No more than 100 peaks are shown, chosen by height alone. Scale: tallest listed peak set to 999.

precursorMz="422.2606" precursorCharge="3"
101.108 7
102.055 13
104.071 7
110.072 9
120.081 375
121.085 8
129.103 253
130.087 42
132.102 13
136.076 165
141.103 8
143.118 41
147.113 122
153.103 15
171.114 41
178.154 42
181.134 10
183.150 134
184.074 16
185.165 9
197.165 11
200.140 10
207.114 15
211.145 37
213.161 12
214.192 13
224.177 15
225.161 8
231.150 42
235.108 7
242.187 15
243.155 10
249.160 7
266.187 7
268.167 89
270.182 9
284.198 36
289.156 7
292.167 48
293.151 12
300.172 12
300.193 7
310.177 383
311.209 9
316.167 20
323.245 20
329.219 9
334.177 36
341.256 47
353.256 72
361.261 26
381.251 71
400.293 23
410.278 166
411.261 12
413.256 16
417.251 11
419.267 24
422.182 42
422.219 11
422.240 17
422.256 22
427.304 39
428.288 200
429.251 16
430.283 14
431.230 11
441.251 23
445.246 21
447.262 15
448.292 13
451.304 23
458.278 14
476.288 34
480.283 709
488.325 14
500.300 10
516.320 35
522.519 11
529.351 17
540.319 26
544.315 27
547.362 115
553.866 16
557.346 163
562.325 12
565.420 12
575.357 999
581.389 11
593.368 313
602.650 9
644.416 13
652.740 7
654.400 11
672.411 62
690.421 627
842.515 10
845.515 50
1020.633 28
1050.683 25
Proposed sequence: KLVSFPIGIYK
Conf.: near certain
Elemental formula: C63H101N13O14; Mass error: +0.7 ppm; Explained intensity: 85%; Bonds covered: 9 of 10; From protein: Leucine-rich repeat-containing protein 20 (LRRC20, Q8TCA0); Taxon: Homo sapiens
Peak annotations:
ion	m/z
b(5)	575.357
y(4)	480.283
y(6)	690.421
y(2)	310.177
F immonium	120.081
y(5)	593.368
y(1)-H2O	129.103
b(4)	428.288
b(4)-H2O	410.278
Y immonium	136.076
b(5)-H2O	557.346
internal PI-CO	183.150
y(1)	147.113
a(5)	547.362
internal PIG	268.167
internal PIGI	381.251
b(6)	672.411
y(2)-H2O	292.167
b(3)	341.256
y(1)-NH3	130.087
internal IG	171.114
internal IG-CO	143.118
internal PI	211.145
internal VSF	334.177
internal IGI	284.198
internal PIGIY	544.315
a(4)	400.293
internal SFPI	445.246
internal VSF-H2O	316.167
b(3)-H2O	323.245
internal LVSF	447.262
internal SF-CO	207.114
b(2)-H2O	224.177
b(2)	242.187
a(2)	214.192
a(6)	644.416
internal LV	213.161
y(2)-NH3	293.151
b(4)-NH3	411.261
b(6)-H2O	654.400
internal VSFP	431.230
b(8)	842.515
internal LV-CO	185.165
F immonium iso1	121.085
b(2)-NH3	225.161
a(1)	101.108
internal LVS	300.193
internal SF	235.108

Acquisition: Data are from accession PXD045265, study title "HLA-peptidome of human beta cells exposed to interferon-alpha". Taxon: Homo sapiens. Conditions of this sample: strain: ECN90 beta-cell line; material: pancreatic beta cells; treatment: interferon-alpha; fraction: even HPLC fractions pool. No protease was added before measurement. The data come from Q Exactive HF.